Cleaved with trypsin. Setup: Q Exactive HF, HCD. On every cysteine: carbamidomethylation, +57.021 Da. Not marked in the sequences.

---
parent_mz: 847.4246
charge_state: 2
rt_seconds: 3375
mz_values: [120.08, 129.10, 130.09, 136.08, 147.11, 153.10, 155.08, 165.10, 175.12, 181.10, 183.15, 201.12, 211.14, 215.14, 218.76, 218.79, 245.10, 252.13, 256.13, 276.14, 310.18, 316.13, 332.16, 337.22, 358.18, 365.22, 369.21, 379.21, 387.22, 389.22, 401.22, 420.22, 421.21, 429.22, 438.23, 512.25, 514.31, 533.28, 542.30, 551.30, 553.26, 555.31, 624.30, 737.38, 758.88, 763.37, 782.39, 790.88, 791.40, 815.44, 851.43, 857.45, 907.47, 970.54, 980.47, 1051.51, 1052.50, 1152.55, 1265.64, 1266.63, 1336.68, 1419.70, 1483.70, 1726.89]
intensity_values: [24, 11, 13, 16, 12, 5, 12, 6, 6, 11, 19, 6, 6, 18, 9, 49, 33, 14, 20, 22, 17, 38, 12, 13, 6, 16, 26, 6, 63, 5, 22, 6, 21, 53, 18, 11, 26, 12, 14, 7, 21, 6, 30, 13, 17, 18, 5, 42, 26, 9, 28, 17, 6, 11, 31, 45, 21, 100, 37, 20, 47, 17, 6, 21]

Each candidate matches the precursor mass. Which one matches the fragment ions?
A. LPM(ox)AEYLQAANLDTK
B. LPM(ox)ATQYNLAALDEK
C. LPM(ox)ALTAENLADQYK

Best fit: C

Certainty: confident, 99%
Interpreted peaks: 147.11 -> y1; 310.18 -> y2; 438.23 -> y3; 553.26 -> y4; 624.30 -> y5; 737.38 -> y6; 851.43 -> y7; 980.47 -> y8; 1051.51 -> y9; 1152.55 -> y10; 1265.64 -> y11; 1336.68 -> y12; 1483.70 -> y13; 790.88 -> y14++; 211.14 -> b2; 358.18 -> b3; 429.22 -> b4; 542.30 -> b5; 129.10 -> y1-H2O; 130.09 -> y1-NH3; 420.22 -> y3-H2O; 421.21 -> y3-NH3; 1419.70 -> y13-CH4SO; 758.88 -> y14-CH4SO++; 365.22 -> b4-CH4SO; 183.15 -> a2; 401.22 -> a4; 514.31 -> a5; 215.14 -> int. LT; 245.10 -> int. PM(ox); 316.13 -> int. PM(ox)A; 332.16 -> int. M(ox)AL; 136.08 -> imm(Y)